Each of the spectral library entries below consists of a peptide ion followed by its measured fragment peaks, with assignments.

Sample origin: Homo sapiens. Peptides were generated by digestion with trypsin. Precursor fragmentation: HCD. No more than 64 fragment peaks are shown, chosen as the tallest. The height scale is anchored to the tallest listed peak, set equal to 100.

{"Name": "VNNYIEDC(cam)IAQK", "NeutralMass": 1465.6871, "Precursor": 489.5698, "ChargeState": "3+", "mz": [101.072,102.055,120.081,129.103,130.086,133.043,136.076,147.113,148.061,155.081,157.133,183.075,185.165,187.108,199.181,200.103,213.086,214.119,217.139,229.080,231.097,234.145,235.120,244.094,250.118,258.145,260.197,275.171,276.066,284.125,288.084,304.128,328.162,346.209,381.211,392.154,437.237,446.205,459.291,459.886,463.227,491.224,508.211,510.249,524.207,544.267,556.797,567.198,581.292,597.285,604.304,605.325,606.317,619.319,711.359,734.346,744.363,747.359,760.431,800.450,839.417,845.377,863.388,1299.200], "relInt": [9.2,60.2,100.0,71.5,46.3,15.1,92.9,92.5,11.7,9.3,13.2,10.9,39.4,9.8,11.3,12.1,8.6,39.7,9.3,27.6,22.8,15.3,14.2,8.6,12.0,37.1,15.1,14.1,9.2,8.5,10.8,8.3,59.9,72.3,24.6,25.3,27.6,10.1,12.0,10.5,34.6,50.2,25.7,9.4,11.5,8.5,49.2,8.5,9.2,10.5,8.8,67.4,11.2,28.9,10.1,29.9,9.5,13.0,8.8,9.0,8.2,10.7,33.1,8.9], "annotation": ["Q immonium","E immonium","","y1-H2O","y1-NH3","C(cam) immonium","Y immonium","y1","","","","","","","","","","b2","","","","","","","","y2-NH3","","y2","","","","","b3","y3","","int(NNY)","","","y4","","a4","b4","","","","","","","","","b5","","","y5","","y6","","","","","","y7-H2O","y7",""]}
How sure: firm, 99%

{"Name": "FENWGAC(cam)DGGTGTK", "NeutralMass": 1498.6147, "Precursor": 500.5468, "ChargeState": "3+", "mz": [101.071,102.055,116.017,120.081,126.079,129.102,130.065,130.086,133.043,136.076,143.118,147.113,155.082,159.092,173.092,173.128,177.103,185.055,187.107,201.087,230.150,237.126,248.161,249.123,258.145,273.136,276.067,277.118,301.127,305.183,358.149,361.243,389.160,391.160,398.167,406.227,409.830,412.159,415.167,463.252,469.182,491.798,502.262,520.274,559.227,618.223,620.836,622.749,634.259,635.299,639.833,641.318,648.845,649.345,649.938,688.269,704.857,713.363,777.311,785.350,795.331,936.435,1049.516,1477.994], "relInt": [7.0,41.2,7.4,77.1,6.7,67.0,47.7,49.3,62.9,40.2,6.3,69.8,35.8,8.3,67.6,6.6,6.6,7.5,30.6,36.4,10.6,6.9,35.3,27.7,6.8,6.9,16.8,21.5,8.2,35.5,7.1,7.0,11.5,19.0,35.5,8.5,8.0,7.8,9.2,10.4,6.3,6.5,7.7,85.2,6.0,6.3,8.7,6.7,34.0,100.0,20.3,6.3,95.8,97.0,6.1,11.3,20.9,22.9,19.5,7.8,37.9,9.1,8.5,6.9], "annotation": ["","E immonium","","F immonium","","y1-H2O","","y1-NH3","C(cam) immonium","","","y1","","W immonium","","","","","","","y2-H2O","","y2","a2","","","int(C(cam)D)","b2","","y3","int(NWG)","","y8-H2O(2+)","b3","y8(2+)","y4","","","","y5","","","y6-H2O","y6","b4-H2O","","","","b5","y7","","","","","","b6-NH3","","","","","y8","","",""]}
How sure: firm, 99%